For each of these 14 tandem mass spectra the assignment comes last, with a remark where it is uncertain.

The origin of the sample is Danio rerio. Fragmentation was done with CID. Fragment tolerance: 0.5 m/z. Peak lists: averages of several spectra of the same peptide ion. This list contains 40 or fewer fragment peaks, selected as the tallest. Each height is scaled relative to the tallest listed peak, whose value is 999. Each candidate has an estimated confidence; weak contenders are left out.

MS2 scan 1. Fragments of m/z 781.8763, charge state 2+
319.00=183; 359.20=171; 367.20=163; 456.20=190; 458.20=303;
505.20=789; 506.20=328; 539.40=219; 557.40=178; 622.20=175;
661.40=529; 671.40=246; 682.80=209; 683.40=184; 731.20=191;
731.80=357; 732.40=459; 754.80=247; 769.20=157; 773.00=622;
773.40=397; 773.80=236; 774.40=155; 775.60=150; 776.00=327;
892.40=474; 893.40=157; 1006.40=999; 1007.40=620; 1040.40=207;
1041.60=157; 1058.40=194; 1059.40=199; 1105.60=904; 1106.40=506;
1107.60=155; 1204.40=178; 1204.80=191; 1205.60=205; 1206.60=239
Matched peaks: 1006.40 = y9 | 1105.60 = y10 | 505.20 = y4 | 773.00 = p-H2O++ | 1007.40 = y9 M+1 | 661.40 = y6 | 1106.40 = y10 M+1 | 892.40 = y8 | 732.40 = y7 | 731.80 = y13++ | 506.20 = y4 M+1 | 458.20 = b4 | 671.40 = b6 | 539.40 = b5-H2O | 682.80 = y12++ | 1040.40 = b10-H2O | 1058.40 = b10 | 1204.80 = y11 | 319.00 = y3 | 557.40 = b5 | 359.20 = b3 | 893.40 = y8 M+1 | 1041.60 = b10-H2O M+1
Proposed sequence: TPC(+57.02)VVNC(+57.02)AGVWATK
Certainty: 0.99

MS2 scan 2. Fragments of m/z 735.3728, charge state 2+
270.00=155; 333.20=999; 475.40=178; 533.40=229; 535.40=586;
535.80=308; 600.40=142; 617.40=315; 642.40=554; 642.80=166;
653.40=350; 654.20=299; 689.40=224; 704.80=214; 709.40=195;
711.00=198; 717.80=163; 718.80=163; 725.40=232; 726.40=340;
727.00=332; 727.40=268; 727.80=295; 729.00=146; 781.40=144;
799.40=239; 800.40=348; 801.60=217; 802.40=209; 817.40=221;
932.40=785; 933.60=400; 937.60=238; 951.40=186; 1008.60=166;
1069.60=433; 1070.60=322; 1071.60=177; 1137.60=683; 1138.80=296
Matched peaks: 333.20 = y2 | 932.40 = y8 | 1137.60 = b11 | 535.40 = y9++ | 642.40 = y11++ | 1069.60 = y9 | 933.60 = y8 M+1 | 653.40 = b6 | 726.40 = p-H2O++ | 1070.60 = y9 M+1 | 799.40 = y7-H2O | 937.60 = b9 | 533.40 = y4 | 689.40 = y6 | 817.40 = y7 | 1008.60 = b10 | 270.00 = b3-H2O | 781.40 = b7
Proposed sequence: SVTLHDQGVAEWK
Certainty: 0.99

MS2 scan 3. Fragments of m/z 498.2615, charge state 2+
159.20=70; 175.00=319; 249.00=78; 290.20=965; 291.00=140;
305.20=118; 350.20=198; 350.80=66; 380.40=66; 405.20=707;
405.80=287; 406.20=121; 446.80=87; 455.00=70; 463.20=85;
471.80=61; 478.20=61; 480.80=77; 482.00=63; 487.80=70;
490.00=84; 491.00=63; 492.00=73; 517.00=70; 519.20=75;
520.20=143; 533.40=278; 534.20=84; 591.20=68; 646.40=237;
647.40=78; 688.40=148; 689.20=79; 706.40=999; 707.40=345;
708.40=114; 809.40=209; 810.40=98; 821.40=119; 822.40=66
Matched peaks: 706.40 = b6 | 290.20 = y2 | 405.20 = y3 | 707.40 = b6 M+1 | 175.00 = y1 | 533.40 = y4 | 646.40 = y5 | 809.40 = y6 | 350.20 = b3 | 688.40 = b6-H2O | 821.40 = b7 | 810.40 = y6 M+1 | 463.20 = b4 | 647.40 = y5 M+1 | 159.20 = a2 | 455.00 = y7++ | 822.40 = b7 M+1
Proposed sequence: SVYLKDDR
Certainty: 0.99

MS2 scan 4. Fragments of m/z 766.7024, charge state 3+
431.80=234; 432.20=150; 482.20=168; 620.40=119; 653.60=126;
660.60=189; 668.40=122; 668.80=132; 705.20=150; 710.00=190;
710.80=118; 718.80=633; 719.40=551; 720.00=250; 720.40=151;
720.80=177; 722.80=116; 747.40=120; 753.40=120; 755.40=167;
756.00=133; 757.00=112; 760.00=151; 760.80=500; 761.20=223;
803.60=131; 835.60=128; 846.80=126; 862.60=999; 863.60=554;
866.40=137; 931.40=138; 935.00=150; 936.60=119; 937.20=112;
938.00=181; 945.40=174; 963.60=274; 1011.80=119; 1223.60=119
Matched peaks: 862.60 = y8 | 718.80 = b12++ | 863.60 = y8 M+1 | 760.80 = p-H2O+++ | 963.60 = y9 | 431.80 = y8++ | 710.00 = b12-H2O++ | 660.60 = y12++ | 945.40 = b17++ or y9-H2O | 866.40 = b7 | 668.40 = b11++ | 747.40 = y7-H2O | 620.40 = b5 | 936.60 = b17-H2O++
Proposed sequence: VC(+57.02)M(+15.99)VNDMLQDLTPLATAYAR
Certainty: 0.45
Not ruled out: VC(+57.02)MVNDM(+15.99)LQDLTPLATAYAR (confidence 0.40)
The doubt is over which residue is modified.

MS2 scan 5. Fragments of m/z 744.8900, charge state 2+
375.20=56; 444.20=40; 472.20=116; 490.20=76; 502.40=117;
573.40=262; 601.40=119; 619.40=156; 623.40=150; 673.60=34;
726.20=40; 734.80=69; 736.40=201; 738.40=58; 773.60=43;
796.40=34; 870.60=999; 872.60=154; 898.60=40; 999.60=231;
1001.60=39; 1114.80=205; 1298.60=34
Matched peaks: 870.60 = y8 | 573.40 = y5 | 999.60 = y9 | 1114.80 = y10 | 619.40 = b6 | 623.40 = y11++ | 601.40 = b6-H2O | 502.40 = y4 | 472.20 = b5-H2O | 490.20 = b5 | 375.20 = b4 | 773.60 = y7 | 898.60 = b9-H2O
Proposed sequence: SGVMDEPSIATILR
Certainty: 0.99

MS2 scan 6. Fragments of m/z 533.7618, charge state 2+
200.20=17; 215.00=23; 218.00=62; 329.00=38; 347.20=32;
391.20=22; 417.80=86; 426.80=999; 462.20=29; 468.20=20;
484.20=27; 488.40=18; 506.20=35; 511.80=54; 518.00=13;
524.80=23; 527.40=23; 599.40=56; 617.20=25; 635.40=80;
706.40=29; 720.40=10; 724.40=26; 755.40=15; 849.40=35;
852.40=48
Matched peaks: 426.80 = y8++ | 417.80 = y8-H2O++ | 218.00 = y2 | 599.40 = y5 | 852.40 = y8 | 849.40 = b8 | 347.20 = y3 | 462.20 = y4 | 484.20 = y9++ | 215.00 = b2 | 524.80 = p-H2O++ | 468.20 = b5 | 200.20 = y2-H2O | 755.40 = y7 | 720.40 = b7
Proposed sequence: VDPGVHDEAK
Certainty: 0.99

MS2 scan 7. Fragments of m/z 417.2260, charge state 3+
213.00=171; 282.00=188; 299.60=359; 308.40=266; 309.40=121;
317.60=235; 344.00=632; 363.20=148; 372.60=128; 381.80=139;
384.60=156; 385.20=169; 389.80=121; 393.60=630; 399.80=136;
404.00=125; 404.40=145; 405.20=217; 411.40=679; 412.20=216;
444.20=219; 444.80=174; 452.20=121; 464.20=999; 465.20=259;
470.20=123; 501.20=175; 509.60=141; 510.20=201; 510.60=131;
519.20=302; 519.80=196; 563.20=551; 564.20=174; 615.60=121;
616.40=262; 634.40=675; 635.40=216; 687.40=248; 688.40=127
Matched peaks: 464.20 = y4 | 411.40 = p-H2O+++ | 634.40 = y6 | 344.00 = b7++ | 393.60 = b8++ | 563.20 = y5 | 299.60 = b6-H2O++ | 519.20 = y10++ | 616.40 = b6 | 465.20 = y4 M+1 | 687.40 = b7 | 317.60 = y6++ | 444.20 = b9++ | 635.40 = y6 M+1 | 564.20 = y5 M+1 | 363.20 = y3 | 381.80 = y7++ | 688.40 = b7 M+1 | 470.20 = b5-H2O
Proposed sequence: VISSTQAVTESK
Certainty: 0.99

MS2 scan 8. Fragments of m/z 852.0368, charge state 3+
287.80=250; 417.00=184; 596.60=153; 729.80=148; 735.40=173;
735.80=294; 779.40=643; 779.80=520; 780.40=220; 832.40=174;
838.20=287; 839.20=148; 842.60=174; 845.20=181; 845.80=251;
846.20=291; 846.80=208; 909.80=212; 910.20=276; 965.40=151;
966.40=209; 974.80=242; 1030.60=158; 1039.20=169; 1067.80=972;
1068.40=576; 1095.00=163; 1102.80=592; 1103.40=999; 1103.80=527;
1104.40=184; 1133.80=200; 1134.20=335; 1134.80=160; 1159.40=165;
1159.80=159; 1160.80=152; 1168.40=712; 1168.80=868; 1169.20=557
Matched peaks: 1103.40 = y18++ | 1067.80 = y17++ | 1168.80 = y19++ | 779.40 = y19+++ | 1134.20 = b19++ | 735.80 = y18+++ or b7 | 846.20 = p-H2O+++ | 838.20 = y6 | 910.20 = y14++ | 287.80 = y2 | 974.80 = y15++ | 966.40 = y7 | 417.00 = y3 | 845.20 = y13++ | 1039.20 = y16++ | 1159.40 = y19-H2O++ | 965.40 = y15-H2O++ | 839.20 = y6 M+1
Proposed sequence: SMMAGEEEYSTKEDKYEEEIR
Certainty: 0.99

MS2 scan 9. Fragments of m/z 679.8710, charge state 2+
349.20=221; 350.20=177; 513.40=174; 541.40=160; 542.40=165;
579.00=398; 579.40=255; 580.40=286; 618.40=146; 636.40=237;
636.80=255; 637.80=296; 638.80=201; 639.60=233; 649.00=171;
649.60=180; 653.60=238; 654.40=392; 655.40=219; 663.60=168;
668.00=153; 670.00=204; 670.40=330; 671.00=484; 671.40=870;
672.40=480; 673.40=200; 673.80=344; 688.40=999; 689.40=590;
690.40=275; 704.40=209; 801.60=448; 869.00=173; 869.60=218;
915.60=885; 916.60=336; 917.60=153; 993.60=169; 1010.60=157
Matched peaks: 688.40 = y6 | 915.60 = y8 | 689.40 = y6 M+1 | 671.00 = p-H2O++ | 801.60 = y7 | 579.00 = y10++ | 654.40 = b6-NH3 | 916.60 = y8 M+1 | 349.20 = y3 | 655.40 = b6-NH3 M+1 | 993.60 = b9-NH3 | 1010.60 = b9
Proposed sequence: TTLQNLPEIMAK
Certainty: 0.90

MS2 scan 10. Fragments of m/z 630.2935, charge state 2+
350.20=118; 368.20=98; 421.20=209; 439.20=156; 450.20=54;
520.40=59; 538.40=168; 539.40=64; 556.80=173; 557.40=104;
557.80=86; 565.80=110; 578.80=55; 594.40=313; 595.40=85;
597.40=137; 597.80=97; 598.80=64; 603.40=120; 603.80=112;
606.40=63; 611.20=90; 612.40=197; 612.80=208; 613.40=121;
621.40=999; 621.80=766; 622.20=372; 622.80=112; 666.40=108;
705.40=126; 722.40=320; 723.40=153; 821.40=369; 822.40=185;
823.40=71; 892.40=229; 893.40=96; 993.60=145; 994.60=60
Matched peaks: 621.40 = p-H2O++ | 821.40 = y8 | 722.40 = y7 | 594.40 = y6 | 892.40 = y9 | 421.20 = b4-H2O | 822.40 = y8 M+1 | 538.40 = b5 | 439.20 = b4 | 993.60 = y10 | 705.40 = b7-H2O or y7-NH3 | 350.20 = b3-H2O | 565.80 = y11++ | 666.40 = b6 | 368.20 = b3 | 893.40 = y9 M+1 | 595.40 = y6 M+1 | 539.40 = b5 M+1 | 994.60 = y10 M+1 | 450.20 = y4
Proposed sequence: (+42.01)-SHTAVQGSMGSR
Certainty: 0.99

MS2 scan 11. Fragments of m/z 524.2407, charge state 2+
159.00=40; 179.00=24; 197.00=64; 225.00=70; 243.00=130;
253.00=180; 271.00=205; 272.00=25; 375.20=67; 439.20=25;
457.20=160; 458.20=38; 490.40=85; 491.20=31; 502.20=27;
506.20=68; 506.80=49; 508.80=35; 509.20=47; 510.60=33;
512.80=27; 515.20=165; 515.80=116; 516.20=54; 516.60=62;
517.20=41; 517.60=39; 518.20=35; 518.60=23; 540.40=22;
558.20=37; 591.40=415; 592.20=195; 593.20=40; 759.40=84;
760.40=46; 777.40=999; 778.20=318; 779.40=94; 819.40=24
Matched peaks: 777.40 = y6 | 591.40 = y5 | 271.00 = b2 | 253.00 = b2-H2O | 515.20 = p-H2O++ | 457.20 = b3 | 243.00 = a2 | 490.40 = y4 | 759.40 = y6-H2O | 375.20 = y3 | 159.00 = imm. W | 458.20 = b3 M+1 | 558.20 = b4 | 491.20 = y4 M+1 | 439.20 = b3-H2O | 540.40 = b4-H2O
Proposed sequence: (+42.01)-VEWTDAER
Certainty: 0.99

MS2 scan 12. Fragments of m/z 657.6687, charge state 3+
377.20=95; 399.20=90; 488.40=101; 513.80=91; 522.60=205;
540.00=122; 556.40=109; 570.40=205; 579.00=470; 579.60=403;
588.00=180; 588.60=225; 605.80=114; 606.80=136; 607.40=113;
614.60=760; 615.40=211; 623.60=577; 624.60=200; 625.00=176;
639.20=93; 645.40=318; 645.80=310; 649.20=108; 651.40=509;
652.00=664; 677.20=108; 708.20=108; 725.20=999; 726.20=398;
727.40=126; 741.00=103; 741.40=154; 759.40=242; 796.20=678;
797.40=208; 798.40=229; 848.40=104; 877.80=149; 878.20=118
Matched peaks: 725.20 = y6 | 796.20 = y7 | 623.60 = b12++ | 726.20 = y6 M+1 | 759.40 = b7 | 588.60 = b11++ | 877.80 = y16++ | 606.80 = y11++ | 540.00 = y4 | 556.40 = y10++ | 848.40 = b16++ | 377.20 = y3
Proposed sequence: SESLQTITTTLAGQYTEK
Certainty: 0.90

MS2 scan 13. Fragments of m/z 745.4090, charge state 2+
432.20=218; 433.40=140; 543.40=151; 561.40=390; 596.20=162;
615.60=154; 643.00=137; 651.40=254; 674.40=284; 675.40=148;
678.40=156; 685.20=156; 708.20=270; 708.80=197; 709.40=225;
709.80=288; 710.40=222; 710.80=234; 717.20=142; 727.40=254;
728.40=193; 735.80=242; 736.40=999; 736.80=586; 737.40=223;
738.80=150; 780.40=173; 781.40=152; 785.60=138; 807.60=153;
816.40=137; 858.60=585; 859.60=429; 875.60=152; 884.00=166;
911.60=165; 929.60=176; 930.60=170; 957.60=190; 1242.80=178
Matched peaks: 736.40 = p-H2O++ | 858.60 = y8 | 561.40 = y5 | 674.40 = y6 | 651.40 = y12++ | 727.40 = b7-H2O | 432.20 = b4 | 957.60 = y9 | 1242.80 = b12 | 929.60 = b9 | 911.60 = b9-H2O | 543.40 = y5-H2O | 675.40 = y6 M+1 | 816.40 = b8
Proposed sequence: STQDTVLALEALTK
Certainty: 0.99

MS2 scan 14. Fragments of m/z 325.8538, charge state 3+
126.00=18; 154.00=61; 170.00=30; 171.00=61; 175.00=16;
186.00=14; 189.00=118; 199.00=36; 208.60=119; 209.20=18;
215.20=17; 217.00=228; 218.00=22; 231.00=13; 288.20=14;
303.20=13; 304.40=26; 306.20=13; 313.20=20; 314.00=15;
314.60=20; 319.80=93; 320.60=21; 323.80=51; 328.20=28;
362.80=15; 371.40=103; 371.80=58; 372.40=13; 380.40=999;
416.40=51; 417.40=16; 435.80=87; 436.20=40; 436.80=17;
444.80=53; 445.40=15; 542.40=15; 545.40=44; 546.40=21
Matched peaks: 380.40 = y6++ | 217.00 = b2 | 208.60 = y3++ | 189.00 = a2 | 371.40 = y6-H2O++ | 319.80 = p-H2O+++ | 435.80 = y7-H2O++ | 444.80 = y7++ | 416.40 = y3 | 323.80 = y5++ | 545.40 = y4 | 546.40 = y4 M+1 | 417.40 = y3 M+1
Proposed sequence: SEITELKR
Certainty: 0.99